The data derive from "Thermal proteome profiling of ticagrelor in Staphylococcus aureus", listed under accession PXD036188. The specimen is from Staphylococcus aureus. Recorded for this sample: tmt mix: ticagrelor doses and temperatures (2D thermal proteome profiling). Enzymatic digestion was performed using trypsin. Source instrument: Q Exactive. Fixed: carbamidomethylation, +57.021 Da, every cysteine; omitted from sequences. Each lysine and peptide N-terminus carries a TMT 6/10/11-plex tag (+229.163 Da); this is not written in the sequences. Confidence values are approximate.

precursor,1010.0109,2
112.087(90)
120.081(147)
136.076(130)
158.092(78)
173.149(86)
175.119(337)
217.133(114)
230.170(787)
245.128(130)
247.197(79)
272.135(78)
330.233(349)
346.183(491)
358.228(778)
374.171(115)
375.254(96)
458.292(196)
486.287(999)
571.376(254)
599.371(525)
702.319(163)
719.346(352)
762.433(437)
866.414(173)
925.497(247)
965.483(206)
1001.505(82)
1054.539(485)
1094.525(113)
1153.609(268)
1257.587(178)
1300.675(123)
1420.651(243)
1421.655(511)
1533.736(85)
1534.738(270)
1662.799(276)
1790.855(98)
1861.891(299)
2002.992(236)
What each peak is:
ion	m/z
y1+ +R	175.119
y3+ +GN	346.183
y6+ +PFE	719.346
y7+ +F	866.414
y8+ +V	965.483
y9+ +E	1094.525
y10+ +Y	1257.587
y11+ +Y	1420.651
y12+ +I	1533.736
b1+ +Q	358.228
b2+ +Q	486.287
b3+ +I	599.371
b4+ +Y	762.433
b5+ +Y	925.497
b6+ +E	1054.539
b7+ +V	1153.609
b8+ +F	1300.675
y1-NH3+	158.092
y2-NH3+	272.135
y6-NH3+	702.319
a1+	330.233
a2+	458.292
a3+	571.376
prec-NH3++	1001.505
int FP-CO	217.133
int FP	245.128
int PFE	374.171
R-NH3 immonium	112.087
F immonium	120.081
Y immonium	136.076
whole tag	230.170
ID: QQIYYEVFPFEGNR
Match confidence: 0.99
Mass error: -1.4 ppm
Share of listed intensity explained: 82%
Bonds covered: 10 of 13
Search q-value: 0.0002
Order not fixed by the main ion series: P9-E11, G12-N13